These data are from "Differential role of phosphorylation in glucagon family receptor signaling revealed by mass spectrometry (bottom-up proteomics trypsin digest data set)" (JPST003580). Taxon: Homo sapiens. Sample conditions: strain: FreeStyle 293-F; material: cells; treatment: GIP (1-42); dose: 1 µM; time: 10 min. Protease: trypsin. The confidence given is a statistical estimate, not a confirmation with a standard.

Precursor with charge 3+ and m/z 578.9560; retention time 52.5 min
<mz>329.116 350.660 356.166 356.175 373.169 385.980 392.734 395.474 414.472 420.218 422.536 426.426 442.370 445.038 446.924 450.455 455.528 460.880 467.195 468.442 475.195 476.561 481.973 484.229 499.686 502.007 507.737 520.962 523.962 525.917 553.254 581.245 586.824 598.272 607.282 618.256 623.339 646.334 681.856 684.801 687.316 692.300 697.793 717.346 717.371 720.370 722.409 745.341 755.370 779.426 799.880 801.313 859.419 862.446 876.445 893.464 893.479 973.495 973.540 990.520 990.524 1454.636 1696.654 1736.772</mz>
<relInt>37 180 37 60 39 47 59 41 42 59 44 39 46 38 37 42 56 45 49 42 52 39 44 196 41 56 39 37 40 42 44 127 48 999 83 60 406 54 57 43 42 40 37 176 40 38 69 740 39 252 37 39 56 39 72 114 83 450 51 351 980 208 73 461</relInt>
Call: AHFQNFPNGVTDFIK
Reliability: confident
Next best: n/a
Modifications: none
Molecular formula: C81H115N21O22
Theoretical neutral mass: 1733.8526 Da
Share of listed intensity explained: 59%
Cleavages seen: 9 of 14
Precursor neutral mass: 1733.846 Da
Fragment assignments: 356.175: b3, 373.169: b6(2+), 484.229: b4, 581.245: b5-17, 598.272: b5, 607.282: b11(2+), 623.339: y5, 717.346: a6, 722.409: y6, 745.341: b6, 755.370: y13-17(2+), 779.426: y7, 876.445: y8-17, 893.479: y8, 973.495: y9-17, 990.524: y9